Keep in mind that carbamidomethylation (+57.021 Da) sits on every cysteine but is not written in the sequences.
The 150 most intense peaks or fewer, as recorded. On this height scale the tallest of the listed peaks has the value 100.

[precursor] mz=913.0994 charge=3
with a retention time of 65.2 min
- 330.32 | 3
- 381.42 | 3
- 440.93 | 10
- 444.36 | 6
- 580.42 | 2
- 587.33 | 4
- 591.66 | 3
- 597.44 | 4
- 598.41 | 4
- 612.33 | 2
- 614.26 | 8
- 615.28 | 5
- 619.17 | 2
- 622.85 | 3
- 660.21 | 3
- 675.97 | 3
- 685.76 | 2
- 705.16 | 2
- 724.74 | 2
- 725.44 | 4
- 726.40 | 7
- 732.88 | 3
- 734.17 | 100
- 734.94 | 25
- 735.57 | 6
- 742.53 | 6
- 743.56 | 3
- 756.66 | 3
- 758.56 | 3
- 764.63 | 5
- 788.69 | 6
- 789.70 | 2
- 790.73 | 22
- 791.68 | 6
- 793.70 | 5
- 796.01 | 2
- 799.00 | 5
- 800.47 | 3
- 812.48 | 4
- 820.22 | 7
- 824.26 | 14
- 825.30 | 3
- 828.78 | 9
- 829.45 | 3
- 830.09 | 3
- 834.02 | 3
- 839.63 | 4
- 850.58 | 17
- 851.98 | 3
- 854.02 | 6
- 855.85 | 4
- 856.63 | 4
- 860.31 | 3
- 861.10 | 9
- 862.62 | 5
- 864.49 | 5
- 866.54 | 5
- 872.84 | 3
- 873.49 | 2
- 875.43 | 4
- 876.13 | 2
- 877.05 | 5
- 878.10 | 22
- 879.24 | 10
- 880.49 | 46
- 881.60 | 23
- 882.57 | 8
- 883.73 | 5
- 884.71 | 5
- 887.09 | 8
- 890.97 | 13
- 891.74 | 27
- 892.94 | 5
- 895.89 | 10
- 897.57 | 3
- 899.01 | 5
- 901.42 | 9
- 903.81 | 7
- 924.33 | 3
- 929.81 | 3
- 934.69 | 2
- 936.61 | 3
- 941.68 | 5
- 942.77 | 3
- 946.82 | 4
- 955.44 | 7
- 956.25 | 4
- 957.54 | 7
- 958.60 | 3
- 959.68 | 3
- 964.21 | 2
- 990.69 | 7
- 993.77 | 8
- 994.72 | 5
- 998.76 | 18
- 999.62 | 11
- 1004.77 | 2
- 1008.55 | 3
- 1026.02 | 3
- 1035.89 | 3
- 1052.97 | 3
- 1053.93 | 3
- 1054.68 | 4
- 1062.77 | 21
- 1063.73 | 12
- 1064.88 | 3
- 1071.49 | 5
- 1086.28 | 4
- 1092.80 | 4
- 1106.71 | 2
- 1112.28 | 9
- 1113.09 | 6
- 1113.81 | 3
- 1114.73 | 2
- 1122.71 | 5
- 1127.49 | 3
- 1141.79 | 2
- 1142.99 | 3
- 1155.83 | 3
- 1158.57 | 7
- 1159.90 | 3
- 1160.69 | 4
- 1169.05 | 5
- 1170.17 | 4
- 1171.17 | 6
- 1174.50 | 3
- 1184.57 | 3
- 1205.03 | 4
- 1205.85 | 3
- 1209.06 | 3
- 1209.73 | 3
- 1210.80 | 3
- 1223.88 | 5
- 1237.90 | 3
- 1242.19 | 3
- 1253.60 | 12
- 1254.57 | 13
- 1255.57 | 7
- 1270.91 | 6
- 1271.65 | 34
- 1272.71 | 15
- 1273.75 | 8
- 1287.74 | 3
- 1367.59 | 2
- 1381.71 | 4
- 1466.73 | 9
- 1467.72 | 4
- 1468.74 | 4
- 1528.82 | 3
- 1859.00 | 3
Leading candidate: not identified
Measured neutral mass: 2736.276 Da

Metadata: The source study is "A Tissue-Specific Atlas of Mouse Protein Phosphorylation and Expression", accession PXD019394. The sample material stems from Mus musculus. The sample: run type: fraction series; material: brain; extract: whole proteome, in-gel tryptic digest; fraction: 3. The peptides come from proteins digested with trypsin. Acquisition: CID on LTQ Orbitrap. The fragment scans are low resolution (about ±0.5 m/z).